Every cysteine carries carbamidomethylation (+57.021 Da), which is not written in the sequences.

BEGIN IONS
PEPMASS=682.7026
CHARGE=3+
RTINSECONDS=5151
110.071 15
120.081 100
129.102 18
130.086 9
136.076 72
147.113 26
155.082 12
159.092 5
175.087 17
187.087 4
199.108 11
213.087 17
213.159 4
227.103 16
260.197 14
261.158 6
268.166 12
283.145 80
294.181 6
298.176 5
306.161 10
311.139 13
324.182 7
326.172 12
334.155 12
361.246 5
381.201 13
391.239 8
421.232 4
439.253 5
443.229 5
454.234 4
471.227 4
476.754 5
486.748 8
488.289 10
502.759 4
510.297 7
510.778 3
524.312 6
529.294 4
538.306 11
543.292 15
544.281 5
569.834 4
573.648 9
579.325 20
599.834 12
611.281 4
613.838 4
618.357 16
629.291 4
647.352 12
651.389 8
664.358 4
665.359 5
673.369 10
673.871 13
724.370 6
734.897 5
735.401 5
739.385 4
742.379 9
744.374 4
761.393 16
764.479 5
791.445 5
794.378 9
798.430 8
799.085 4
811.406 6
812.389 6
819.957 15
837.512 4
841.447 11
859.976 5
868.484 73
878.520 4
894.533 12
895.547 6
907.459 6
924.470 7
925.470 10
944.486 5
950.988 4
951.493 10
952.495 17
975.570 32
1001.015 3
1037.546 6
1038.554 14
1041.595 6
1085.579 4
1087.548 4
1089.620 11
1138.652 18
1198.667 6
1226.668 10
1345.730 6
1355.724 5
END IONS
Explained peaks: imm. H (110.071) | imm. F (120.081) | y1-H2O (129.102) | y1-NH3 (130.086) | imm. Y (136.076) | y1 (147.113) | int(PG) (155.082) | y2 (260.197) | int(LF) (261.158) | int(PGL) (268.166) | a2 (283.145) | b2 (311.139) | y3 (391.239) | y8++ (488.289) | int(PGLLE) (510.297) | y4 (538.306) | y15+++ (579.325) | y10++ (613.838) | int(PGLLEH) (647.352) | y5 (651.389) | b6-H2O (673.369) | y12++ (734.897) | y12++ M+1 (735.401) | y6 (764.479) | y13++ (791.445) | y14++ (819.957) | y15-NH3++ (859.976) | y15++ (868.484) | y7 (878.520) | y8 (975.570) | y9 (1089.620) | y10 (1226.668) | y11 (1355.724)
Match: FYPGLLEHNPNLLFMLK
Estimated confidence: 99%
Mass error: +2.5 ppm
Share of listed intensity explained: 55%
Observed mass: 2045.086 Da

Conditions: This one is from Mus musculus. Conditions of this sample: material: primary myoblasts; genotype: floxed control (Tnf flox); time: 2 days differentiation; extract: nuclear protein fraction. Protease used: trypsin. Recorded with HCD fragmentation (instrument: Orbitrap Exploris 480).